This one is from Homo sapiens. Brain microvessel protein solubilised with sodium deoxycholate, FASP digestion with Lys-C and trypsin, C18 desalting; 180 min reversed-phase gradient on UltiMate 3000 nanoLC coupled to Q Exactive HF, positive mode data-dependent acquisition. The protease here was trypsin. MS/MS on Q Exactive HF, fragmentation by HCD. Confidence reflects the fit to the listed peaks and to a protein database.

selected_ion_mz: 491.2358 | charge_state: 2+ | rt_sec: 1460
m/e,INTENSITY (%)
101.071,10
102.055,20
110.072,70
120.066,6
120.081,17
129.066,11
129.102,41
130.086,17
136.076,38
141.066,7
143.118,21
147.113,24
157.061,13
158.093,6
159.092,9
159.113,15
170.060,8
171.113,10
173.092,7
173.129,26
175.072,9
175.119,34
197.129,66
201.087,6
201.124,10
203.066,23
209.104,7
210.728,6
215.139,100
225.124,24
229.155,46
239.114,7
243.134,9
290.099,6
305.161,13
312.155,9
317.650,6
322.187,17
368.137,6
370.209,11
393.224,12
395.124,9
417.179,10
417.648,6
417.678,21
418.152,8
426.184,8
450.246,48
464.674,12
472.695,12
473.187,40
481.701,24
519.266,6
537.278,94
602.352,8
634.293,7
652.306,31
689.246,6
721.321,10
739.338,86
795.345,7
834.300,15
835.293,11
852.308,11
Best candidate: ELSDSGAFR (99%)
Modifications: none
Calculated monoisotopic mass: 980.4563 Da
Intensity explained: 50%
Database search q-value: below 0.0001
Protein's organism: Homo sapiens
Residues whose order the peaks leave open: E1-L2
Identified fragments: 175.119 [y1], 322.187 [y2], 393.224 [y3], 450.246 [y4], 537.278 [y5], 652.306 [y6], 739.338 [y7], 243.134 [b2], 158.093 [y1-NH3], 305.161 [y2-NH3], 519.266 [y5-H2O], 634.293 [y6-H2O], 317.650 [y6-H2O++], 721.321 [y7-H2O], 225.124 [b2-H2O], 312.155 [b3-H2O], 102.055 [a1], 215.139 [a2], 101.071 [int. GA-CO], 129.066 [int. GA], 173.129 [int. LS-CO], 175.072 [int. SD-CO], 201.124 [int. LS], 203.066 [int. SD], 290.099 [int. SDS], 120.081 [immonium F]